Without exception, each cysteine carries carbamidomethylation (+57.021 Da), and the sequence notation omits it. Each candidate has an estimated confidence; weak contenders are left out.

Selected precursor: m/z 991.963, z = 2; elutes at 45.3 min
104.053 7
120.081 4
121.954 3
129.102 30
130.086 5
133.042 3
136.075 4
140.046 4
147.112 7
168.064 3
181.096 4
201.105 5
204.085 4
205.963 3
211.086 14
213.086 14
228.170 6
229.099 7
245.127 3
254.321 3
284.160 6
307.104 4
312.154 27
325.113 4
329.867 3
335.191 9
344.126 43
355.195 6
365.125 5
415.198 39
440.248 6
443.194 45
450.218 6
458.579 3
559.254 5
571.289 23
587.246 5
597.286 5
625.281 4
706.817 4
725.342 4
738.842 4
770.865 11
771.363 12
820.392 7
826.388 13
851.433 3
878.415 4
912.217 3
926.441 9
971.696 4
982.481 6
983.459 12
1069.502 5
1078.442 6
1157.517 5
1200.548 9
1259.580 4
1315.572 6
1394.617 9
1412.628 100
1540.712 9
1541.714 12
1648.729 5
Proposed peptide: MPDVKPDMSGVTQFDSTK
Reliability: 99%
Other possibilities: n/a
Calculated mass: 1981.9125 Da
Intensity explained: 84%
Bonds covered: 15 of 17
Peptide ends: one end was not made by the enzyme
Residues whose order the peaks leave open: G10-V11, S16-T17
Assignments:
| m/z | ion |
|---|---|
| 147.112 | y1 |
| 335.191 | y3 |
| 450.218 | y4 |
| 597.286 | y5 |
| 725.342 | y6 |
| 826.388 | y7 |
| 982.481 | y9 |
| 1069.502 | y10 |
| 1200.548 | y11 |
| 1315.572 | y12 |
| 1412.628 | y13 |
| 706.817 | y13^2+ |
| 1540.712 | y14 |
| 770.865 | y14^2+ |
| 820.392 | y15^2+ |
| 926.441 | y17^2+ |
| 229.099 | b2 |
| 344.126 | b3 |
| 443.194 | b4 |
| 571.289 | b5 |
| 1157.517 | b11 |
| 1648.729 | b15 |
| 129.102 | y1-H2O |
| 130.086 | y1-NH3 |
| 1394.617 | y13-H2O |
| 211.086 | b2-H2O |
| 201.105 | a2 |
| 415.198 | a4 |
| 983.459 | precursor-NH3^2+ |
| 213.086 | int. PD |
| 228.170 | int. VK |
| 312.154 | int. PDV |
| 440.248 | int. PDVK |
| 587.246 | int. PDMSGV |
| 104.053 | imm. M |
| 120.081 | imm. F |
| 771.363 | y14^2+ isotope |
| 1541.714 | y14 isotope |

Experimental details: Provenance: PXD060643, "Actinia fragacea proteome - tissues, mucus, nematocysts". Taxon: Actinia fragacea. Digestion protease: trypsin. Instrument | Q Exactive HF.